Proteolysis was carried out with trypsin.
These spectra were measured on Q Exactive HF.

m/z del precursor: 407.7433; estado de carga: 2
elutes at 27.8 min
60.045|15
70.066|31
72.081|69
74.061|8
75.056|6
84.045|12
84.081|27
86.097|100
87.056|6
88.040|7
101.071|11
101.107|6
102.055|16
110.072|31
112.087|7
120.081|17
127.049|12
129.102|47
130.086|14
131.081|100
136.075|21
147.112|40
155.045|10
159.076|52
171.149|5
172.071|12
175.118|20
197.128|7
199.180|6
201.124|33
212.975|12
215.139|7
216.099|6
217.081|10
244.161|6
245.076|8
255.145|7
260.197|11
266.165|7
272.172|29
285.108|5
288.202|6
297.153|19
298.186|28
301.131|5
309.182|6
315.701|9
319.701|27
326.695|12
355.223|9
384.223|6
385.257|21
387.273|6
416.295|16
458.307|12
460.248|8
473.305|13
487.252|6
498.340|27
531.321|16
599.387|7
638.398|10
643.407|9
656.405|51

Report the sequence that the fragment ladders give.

Precursor (2+) at m/z 407.7433: neutral mass 813.472 Da.

The y-ion series, read from the C-terminus, with a start of 19.018 (water plus a proton):
y1 175.118: +156.100 = R
y2 272.172: +97.054 = P
y3 385.257: +113.085 = L/I
y4 498.340: +113.083 = L/I
y5 599.387: +101.047 = T
y6 656.405: +57.018 = G
Interval from the last y ion to the full peptide (MH+): 158.07 = possibly A + S, or G + T

Starting from a proton (1.007), the b series reads from the N-terminus:
b2 159.076: +158.069 = possibly A + S, or G + T
b3 216.099: +57.023 = G

Sequence with mass gaps: <158.069>GTLLPR. I and L are not distinguished.

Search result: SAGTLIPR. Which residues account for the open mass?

SA accounts for the 158.069 gap (calc. 158.069).
Total: 813.471 Da calculated, 813.472 Da from the precursor.

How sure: 0.99
Labelled peaks: 60.045 = a1, 70.066 = imm(P), 74.061 = imm(T), 86.097 = imm(L/I), 112.087 = imm(R-NH3), 131.081 = a2, 159.076 = b2, 175.118 = y1, 197.128 = int. TL-H2O, 215.139 = int. TL, 216.099 = b3, 255.145 = y2-NH3, 272.172 = y2, 319.701 = y6-H2O^2, 355.223 = y7-H2O^2, 385.257 = y3, 498.340 = y4, 599.387 = y5, 638.398 = y6-H2O, 656.405 = y6